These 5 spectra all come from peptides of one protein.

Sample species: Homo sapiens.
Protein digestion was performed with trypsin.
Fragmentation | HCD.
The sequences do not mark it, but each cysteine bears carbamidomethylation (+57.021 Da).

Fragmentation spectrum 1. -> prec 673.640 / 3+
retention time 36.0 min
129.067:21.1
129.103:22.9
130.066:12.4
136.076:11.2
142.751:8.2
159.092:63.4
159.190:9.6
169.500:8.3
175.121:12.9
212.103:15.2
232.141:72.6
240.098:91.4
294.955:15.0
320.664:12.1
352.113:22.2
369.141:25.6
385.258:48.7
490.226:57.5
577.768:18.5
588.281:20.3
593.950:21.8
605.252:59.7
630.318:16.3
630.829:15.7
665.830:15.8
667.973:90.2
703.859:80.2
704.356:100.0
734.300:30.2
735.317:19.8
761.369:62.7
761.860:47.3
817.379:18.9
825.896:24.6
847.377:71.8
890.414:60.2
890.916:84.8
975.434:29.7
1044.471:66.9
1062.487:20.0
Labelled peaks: 175.121 y1, 232.141 y2, 490.226 y4, 605.252 y5, 734.300 y6, 847.377 y7, 975.434 y8, 630.318 y10^2, 703.859 y11^2, 761.369 y12^2, 825.896 y13^2, 890.414 y14^2, 240.098 b2, 369.141 b3, 1044.471 b8, 817.379 y13-NH3^2, 352.113 b3-NH3, 577.768 b9-H2O^2, 212.103 a2, 667.973 parent-NH3^3, 704.356 y11^2+i, 890.916 y14^2+i
Candidates:
* (-17.03)-QQEEDFRKQLEDEEGR (probable)

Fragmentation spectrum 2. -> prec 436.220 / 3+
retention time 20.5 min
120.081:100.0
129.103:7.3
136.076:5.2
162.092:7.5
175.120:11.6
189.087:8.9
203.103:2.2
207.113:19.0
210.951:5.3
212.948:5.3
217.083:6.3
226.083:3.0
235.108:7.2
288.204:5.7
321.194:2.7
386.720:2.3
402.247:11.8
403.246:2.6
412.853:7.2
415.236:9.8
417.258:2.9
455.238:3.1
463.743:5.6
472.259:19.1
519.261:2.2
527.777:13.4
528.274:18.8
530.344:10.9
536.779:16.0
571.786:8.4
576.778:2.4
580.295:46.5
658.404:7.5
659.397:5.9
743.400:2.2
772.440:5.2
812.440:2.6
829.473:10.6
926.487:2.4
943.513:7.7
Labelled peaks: 175.120 y1, 288.204 y2, 402.247 y3, 530.344 y4, 658.404 y5, 772.440 y6, 386.720 y6^2, 829.473 y7, 415.236 y7^2, 943.513 y8, 472.259 y8^2, 536.779 y9^2, 580.295 y10^2, 235.108 b2, 321.194 y5-NH3^2, 812.440 y7-NH3, 926.487 y8-NH3, 463.743 y8-NH3^2, 527.777 y9-H2O^2, 528.274 y9-NH3^2, 571.786 y10-NH3^2, 207.113 a2, 189.087 SE-CO internal, 217.083 SE internal, 120.081 Imm-F
Candidates:
* FSENGNQKNLR (probable)

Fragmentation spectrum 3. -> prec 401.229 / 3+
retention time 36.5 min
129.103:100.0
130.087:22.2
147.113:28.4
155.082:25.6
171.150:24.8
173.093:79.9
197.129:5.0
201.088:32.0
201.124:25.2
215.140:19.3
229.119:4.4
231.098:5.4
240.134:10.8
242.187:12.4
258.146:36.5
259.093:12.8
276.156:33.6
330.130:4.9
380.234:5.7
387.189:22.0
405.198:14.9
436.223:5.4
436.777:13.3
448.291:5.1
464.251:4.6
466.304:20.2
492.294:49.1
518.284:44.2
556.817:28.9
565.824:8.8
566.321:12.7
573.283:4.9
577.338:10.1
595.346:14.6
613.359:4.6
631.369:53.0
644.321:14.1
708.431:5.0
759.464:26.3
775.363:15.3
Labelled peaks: 147.113 y1, 276.156 y2, 405.198 y3, 518.284 y4, 631.369 y5, 759.464 y6, 380.234 y6^2, 436.777 y7^2, 565.824 y9^2, 201.088 b2, 330.130 b3, 129.103 y1-H2O, 130.087 y1-NH3, 258.146 y2-H2O, 387.189 y3-H2O, 613.359 y5-H2O, 492.294 y8-H2O^2, 556.817 y9-H2O^2, 173.093 a2, 231.098 EE-CO internal, 242.187 LK internal, 259.093 EE internal
Candidates:
* AEELKLLEEK (confident)

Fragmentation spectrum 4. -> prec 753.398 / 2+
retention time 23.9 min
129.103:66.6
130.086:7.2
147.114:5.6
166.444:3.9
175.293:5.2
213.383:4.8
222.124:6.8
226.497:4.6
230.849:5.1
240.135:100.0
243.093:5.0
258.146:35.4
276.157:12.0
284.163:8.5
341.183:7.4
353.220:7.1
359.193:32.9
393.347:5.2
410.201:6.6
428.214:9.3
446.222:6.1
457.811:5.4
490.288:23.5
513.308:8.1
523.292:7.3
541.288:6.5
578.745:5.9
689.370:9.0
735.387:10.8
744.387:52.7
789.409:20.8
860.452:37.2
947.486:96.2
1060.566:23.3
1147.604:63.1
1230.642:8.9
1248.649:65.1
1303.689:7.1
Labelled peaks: 147.114 y1, 276.157 y2, 490.288 y4, 789.409 y7, 860.452 y8, 947.486 y9, 1060.566 y10, 1147.604 y11, 1248.649 y12, 258.146 b2, 359.193 b3, 446.222 b4, 1230.642 b12, 129.103 y1-H2O, 130.086 y1-NH3, 240.135 b2-H2O, 341.183 b3-H2O, 428.214 b4-H2O, 744.387 parent-H2O^2
Candidates:
* EKTSLSANNATLEK (confident)

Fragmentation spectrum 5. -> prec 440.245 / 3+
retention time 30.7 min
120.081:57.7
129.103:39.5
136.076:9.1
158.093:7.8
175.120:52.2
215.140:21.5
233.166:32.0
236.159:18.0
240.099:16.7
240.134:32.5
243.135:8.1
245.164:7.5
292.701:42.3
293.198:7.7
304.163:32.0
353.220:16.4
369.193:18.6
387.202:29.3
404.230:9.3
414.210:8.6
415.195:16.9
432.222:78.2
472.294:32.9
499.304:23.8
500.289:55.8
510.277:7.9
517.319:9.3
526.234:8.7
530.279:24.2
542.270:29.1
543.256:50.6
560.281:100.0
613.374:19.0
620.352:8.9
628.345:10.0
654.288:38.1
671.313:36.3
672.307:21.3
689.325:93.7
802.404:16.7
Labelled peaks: 175.120 y1, 304.163 y2, 432.222 y3, 560.281 y4, 689.325 y5, 802.404 y6, 404.230 b3, 517.319 b4, 158.093 y1-NH3, 414.210 y3-H2O, 415.195 y3-NH3, 542.270 y4-H2O, 543.256 y4-NH3, 671.313 y5-H2O, 240.134 b2-NH3, 387.202 b3-NH3, 499.304 b4-H2O, 500.289 b4-NH3, 613.374 b5-NH3, 215.140 LE-CO internal, 243.135 LE internal, 120.081 Imm-F
Candidates:
* QKFILEQQER (confident)

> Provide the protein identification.
Hyaluronan mediated motility receptor (HMMR, O75330).

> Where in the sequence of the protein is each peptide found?
EKTSLSANNATLEK (125-138), FSENGNQKNLR (154-164), QKFILEQQER (323-332), AEELKLLEEK (410-419), QQEEDFRKQLEDEEGR (546-561).

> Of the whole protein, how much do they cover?
Residues covered: 61; residues in the protein: 724; coverage: 8%.